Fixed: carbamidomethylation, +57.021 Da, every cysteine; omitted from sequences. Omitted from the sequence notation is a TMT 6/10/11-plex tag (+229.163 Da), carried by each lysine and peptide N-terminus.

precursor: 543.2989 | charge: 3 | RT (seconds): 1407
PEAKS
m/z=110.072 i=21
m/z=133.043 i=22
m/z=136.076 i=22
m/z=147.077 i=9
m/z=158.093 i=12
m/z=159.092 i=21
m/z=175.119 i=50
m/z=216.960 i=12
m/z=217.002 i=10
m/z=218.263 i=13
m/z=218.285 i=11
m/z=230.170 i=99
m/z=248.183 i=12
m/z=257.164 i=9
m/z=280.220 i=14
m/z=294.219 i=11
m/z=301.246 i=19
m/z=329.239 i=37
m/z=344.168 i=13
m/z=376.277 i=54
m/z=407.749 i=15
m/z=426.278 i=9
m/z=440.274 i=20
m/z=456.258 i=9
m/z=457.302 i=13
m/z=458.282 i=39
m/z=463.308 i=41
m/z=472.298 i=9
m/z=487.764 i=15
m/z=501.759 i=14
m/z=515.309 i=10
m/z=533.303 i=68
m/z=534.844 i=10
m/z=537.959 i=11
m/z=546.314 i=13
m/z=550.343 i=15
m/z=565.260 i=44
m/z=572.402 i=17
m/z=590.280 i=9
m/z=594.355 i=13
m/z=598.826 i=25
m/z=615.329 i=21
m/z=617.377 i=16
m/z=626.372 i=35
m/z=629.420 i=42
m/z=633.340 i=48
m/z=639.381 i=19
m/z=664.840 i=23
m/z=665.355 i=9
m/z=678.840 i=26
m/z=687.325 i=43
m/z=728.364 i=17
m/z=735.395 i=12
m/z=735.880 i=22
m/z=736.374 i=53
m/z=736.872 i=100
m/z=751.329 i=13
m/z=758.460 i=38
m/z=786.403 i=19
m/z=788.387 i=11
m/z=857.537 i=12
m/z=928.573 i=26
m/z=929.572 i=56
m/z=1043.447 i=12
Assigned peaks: 376.28 y(1)+ +K, 463.31 y(2)+ +S, 626.37 y(3)+ +Y, 786.40 y(4)+ +C, 501.76 b(6)++, 639.38 b(4)-NH3+, 133.04 imm. C(cam), 136.08 imm. Y, 159.09 imm. W, 230.17 intact tag
Likeliest peptide: RAQAWCYSK
Match confidence: 99%
Modifications: only the fixed ones
Formula: C67[13C]8H116N18[15N]2O18S
Precursor mass error: +2.6 ppm
Intensity explained: 22%
Backbone bonds with an ion: 4 of 8
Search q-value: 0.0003
Measured neutral mass: 1626.875 Da

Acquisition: The sample was sourced from Rattus norvegicus. Experimental condition: material: adenohypophysis; multiplexed conditions: negative control and GnRH (gonadorelin) treated. Protein cleavage by trypsin. Which instrument and fragmentation? Q Exactive HF and HCD.